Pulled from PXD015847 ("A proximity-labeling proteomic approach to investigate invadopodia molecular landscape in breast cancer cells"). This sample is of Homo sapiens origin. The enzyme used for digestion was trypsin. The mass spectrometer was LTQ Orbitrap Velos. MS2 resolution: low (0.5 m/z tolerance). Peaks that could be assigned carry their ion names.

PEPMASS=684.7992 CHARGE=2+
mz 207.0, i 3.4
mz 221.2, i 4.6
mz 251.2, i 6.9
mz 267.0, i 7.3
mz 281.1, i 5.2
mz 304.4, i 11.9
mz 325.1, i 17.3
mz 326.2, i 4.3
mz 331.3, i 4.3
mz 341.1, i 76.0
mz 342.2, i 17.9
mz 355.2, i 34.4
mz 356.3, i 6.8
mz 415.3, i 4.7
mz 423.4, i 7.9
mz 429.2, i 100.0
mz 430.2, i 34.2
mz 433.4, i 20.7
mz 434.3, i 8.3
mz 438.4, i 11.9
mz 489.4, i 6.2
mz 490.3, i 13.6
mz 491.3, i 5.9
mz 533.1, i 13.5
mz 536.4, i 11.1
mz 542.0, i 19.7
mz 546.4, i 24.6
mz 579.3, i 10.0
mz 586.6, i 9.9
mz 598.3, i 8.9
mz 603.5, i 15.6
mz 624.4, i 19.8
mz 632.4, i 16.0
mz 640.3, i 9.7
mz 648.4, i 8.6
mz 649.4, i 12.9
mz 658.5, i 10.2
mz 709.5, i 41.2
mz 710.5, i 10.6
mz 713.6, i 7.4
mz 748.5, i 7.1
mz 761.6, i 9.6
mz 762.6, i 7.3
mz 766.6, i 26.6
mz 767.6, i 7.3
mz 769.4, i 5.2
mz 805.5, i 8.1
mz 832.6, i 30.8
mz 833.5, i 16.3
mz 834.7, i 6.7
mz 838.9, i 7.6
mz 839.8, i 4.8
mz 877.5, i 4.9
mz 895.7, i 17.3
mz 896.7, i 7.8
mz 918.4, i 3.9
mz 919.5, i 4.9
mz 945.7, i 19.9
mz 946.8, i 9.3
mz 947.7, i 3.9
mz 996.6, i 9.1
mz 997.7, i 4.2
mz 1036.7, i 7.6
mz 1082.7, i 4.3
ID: unidentified
Observed mass: 1367.584 Da